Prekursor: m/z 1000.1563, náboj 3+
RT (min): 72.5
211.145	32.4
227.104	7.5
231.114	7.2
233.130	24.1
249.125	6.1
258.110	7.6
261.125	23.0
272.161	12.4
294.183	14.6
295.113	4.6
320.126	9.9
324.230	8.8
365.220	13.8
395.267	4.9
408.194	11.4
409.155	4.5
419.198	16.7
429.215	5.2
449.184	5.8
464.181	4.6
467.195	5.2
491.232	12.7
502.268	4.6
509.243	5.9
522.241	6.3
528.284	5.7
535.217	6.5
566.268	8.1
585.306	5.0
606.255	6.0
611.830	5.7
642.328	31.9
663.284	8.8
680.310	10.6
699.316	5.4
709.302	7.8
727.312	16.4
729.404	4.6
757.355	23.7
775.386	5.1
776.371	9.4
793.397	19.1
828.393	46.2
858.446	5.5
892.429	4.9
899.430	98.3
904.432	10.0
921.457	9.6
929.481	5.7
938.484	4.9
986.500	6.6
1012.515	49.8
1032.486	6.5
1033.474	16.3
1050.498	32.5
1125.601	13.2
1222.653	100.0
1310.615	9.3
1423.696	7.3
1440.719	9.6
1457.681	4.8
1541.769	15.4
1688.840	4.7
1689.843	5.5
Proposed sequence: SALM[+15.9949]FNLQEPYFTW[+31.9898]PLIAADGGYAFK - probable, 90%
PTMs: oxidation on M4 and dioxidation on W14; Precursor error: +7.1 ppm; Matched intensity: 92%; Bond coverage: 21 of 25; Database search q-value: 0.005; Organism: Escherichia coli
Fragment matches:
| m/z | ion |
|---|---|
| 294.183 | y(2)+ |
| 365.220 | y(3)+ |
| 528.284 | y(4)+ |
| 585.306 | y(5)+ |
| 642.328 | y(6)+ |
| 757.355 | y(7)+ |
| 828.393 | y(8)+ |
| 899.430 | y(9)+ |
| 1012.515 | y(10)+ |
| 1125.601 | y(11)+ |
| 1222.653 | y(12)+ |
| 611.830 | y(12)++ |
| 1440.719 | y(13)+ |
| 1541.769 | y(14)+ |
| 1688.840 | y(15)+ |
| 272.161 | b(3)+ |
| 419.198 | b(4)+ |
| 566.268 | b(5)+ |
| 680.310 | b(6)+ |
| 793.397 | b(7)+ |
| 921.457 | b(8)+ |
| 1050.498 | b(9)+ |
| 1310.615 | b(11)+ |
| 1457.681 | b(12)+ |
| 1423.696 | y(13)-NH3+ |
| 502.268 | b(5)-CH4SO+ |
| 663.284 | b(6)-NH3+ |
| 775.386 | b(7)-H2O+ |
| 776.371 | b(7)-NH3+ |
| 904.432 | b(8)-NH3+ |
| 986.500 | b(9)-CH4SO+ |
| 1032.486 | b(9)-H2O+ |
| 1033.474 | b(9)-NH3+ |
| 211.145 | int(PL) |
| 227.104 | int(EP) |
| 231.114 | int(FT-H2O) |
| 233.130 | int(PY-CO) |
| 249.125 | int(FT) |
| 258.110 | int(QE) |
| 261.125 | int(PY) |
| 295.113 | int(M[+15.9949]F) |
| 320.126 | int(TW[+31.9898]) |
| 324.230 | int(PLI) |
| 395.267 | int(PLIA) |
| 408.194 | int(LM[+15.9949]F) |
| 409.155 | int(M[+15.9949]FN) |
| 429.215 | int(W[+31.9898]PL) |
| 449.184 | int(FTW[+31.9898]-H2O) |
| 467.195 | int(FTW[+31.9898]) |
| 509.243 | int(PYFT) |
| 522.241 | int(LM[+15.9949]FN) |
| 727.312 | int(PYFTW[+31.9898]) |
| 1689.843 | y(15)+ isotope |

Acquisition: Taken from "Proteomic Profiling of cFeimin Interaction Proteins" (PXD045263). Source organism: Homo sapiens. Sample details: strain: HSkMC; material: skeletal muscle cells; genotype: overexpression of Flag-tagged cFeimin; treatment: adenoviral infection; bait Flag-cFeimin; time: 48 h differentiation; extract: anti-Flag (DYKDDDK) agarose pull-down; fraction: gel region 50-75 kDa. The digest was prepared with trypsin. The fragmentation method was HCD, and the measurements were made on Orbitrap Fusion.